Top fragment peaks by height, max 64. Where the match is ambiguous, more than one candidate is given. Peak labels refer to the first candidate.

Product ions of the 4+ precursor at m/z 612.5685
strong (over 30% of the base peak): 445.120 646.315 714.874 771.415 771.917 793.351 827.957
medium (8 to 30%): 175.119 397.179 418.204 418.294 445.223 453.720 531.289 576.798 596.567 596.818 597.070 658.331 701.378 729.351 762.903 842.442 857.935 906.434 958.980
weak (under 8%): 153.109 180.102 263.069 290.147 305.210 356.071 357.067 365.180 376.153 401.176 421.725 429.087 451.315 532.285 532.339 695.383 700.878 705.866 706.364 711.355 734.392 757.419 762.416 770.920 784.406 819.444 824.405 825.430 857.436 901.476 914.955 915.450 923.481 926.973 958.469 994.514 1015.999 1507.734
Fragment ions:
* 175.12 = y_1
* 263.07 = M[Oxidation]D internal
* 290.15 = y_2
* 305.21 = whole tag
* 365.18 = y_6-CH4SO++
* 376.15 = LM[Oxidation]D internal
* 397.18 = y_6++
* 401.18 = y_3-NH3
* 418.20 = y_3
* 418.29 = b_1
* 421.73 = y_7-CH4SO++
* 453.72 = y_7++
* 531.29 = y_4
* 532.29 = y_4 iso1
* 532.34 = b_2
* 576.80 = b_7++
* 596.57 = precursor-CH4SO++++
* 596.82 = precursor-CH4SO++++ iso1
* 597.07 = precursor-CH4SO++++ iso2
* 646.32 = y_5
* 658.33 = b_8++
* 705.87 = b_9-H2O++
* 706.36 = b_9-NH3++
* 714.87 = b_9++
* 729.35 = y_6-CH4SO
* 734.39 = b_4
* 762.42 = b_10-H2O++
* 762.90 = b_10-NH3++
* 771.42 = b_10++
* 771.92 = b_10++ iso1
* 793.35 = y_6
* 819.44 = b_11-NH3++
* 825.43 = y_13-CH4SO++
* 827.96 = b_11++
* 842.44 = y_7-CH4SO
* 857.44 = y_13++
* 857.94 = y_13++ iso1
* 901.48 = b_12++
* 906.43 = y_7
* 914.96 = y_14++
* 958.47 = y_15++
Likeliest peptide: [iTRAQ8plex]-LNSDFDRYLLLM[Oxidation]DLQDR
How sure: secure
Also possible: none found
Calculated mass: 2446.2469 Da
Precursor neutral mass: 2446.245 Da

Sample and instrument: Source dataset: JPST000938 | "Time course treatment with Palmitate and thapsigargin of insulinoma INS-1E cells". This sample is of Rattus rattus origin. Recorded for this sample: material: INS-1E insulinoma cells; strain: INS-1E. Peptides were generated by digestion with trypsin. Mass spectrometer LTQ Orbitrap Velos, fragmentation HCD.